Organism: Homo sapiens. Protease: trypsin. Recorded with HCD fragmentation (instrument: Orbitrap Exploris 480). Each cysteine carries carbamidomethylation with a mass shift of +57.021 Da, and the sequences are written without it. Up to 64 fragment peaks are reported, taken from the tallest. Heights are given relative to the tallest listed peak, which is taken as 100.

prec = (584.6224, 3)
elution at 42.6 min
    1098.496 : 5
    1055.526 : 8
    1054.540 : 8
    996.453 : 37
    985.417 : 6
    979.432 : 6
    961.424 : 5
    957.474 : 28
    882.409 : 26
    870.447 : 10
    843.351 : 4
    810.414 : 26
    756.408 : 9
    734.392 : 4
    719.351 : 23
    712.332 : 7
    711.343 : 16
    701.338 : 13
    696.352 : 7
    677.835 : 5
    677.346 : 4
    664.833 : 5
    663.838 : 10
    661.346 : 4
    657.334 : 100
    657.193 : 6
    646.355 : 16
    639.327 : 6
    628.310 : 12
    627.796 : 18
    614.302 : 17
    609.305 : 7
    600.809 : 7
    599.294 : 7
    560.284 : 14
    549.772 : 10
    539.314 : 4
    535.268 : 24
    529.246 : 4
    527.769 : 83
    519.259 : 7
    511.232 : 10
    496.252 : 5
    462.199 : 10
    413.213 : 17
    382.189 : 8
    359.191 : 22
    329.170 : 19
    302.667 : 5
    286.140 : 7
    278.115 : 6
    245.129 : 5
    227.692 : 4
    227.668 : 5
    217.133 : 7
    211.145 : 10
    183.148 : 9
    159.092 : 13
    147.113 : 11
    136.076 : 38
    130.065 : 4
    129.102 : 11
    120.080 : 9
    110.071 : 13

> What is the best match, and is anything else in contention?
KGYWPSYNVPFHEK [0.99]

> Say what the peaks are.
imm. H at 110.071 | imm. F at 120.080 | y1-H2O+ at 129.102 | imm. Y at 136.076 | y1+ at 147.113 | imm. W at 159.092 | int(PF-CO) at 217.133 | int(PF) at 245.129 | int(YN) at 278.115 | y5++ at 329.170 | int(PFH) at 382.189 | y3+ at 413.213 | int(PSYN) at 462.199 | int(PFHE) at 511.232 | b4+ at 535.268 | y4+ at 560.284 | y10++ at 609.305 | b5-H2O+ at 614.302 | y5-H2O+ at 639.327 | y5+ at 657.334 | b6-H2O+ at 701.338 | b6+ at 719.351 | y6+ at 756.408 | y7+ at 870.447 | b7+ at 882.409 | b8-NH3+ at 979.432 | b8+ at 996.453

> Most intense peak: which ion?
The peak at m/z 657.334 is the ion y5+, which here means the last 5 residues (PFHEK), charge 1+.

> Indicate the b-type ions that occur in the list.
b4, b6, b7 and b8.

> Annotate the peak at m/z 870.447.
The peak at m/z 870.447 comes from y7+, that is, the last 7 residues (NVPFHEK), charge 1+.

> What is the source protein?
Phospholipase B-like 1 (PLBD1, Q6P4A8), residues 395 to 408.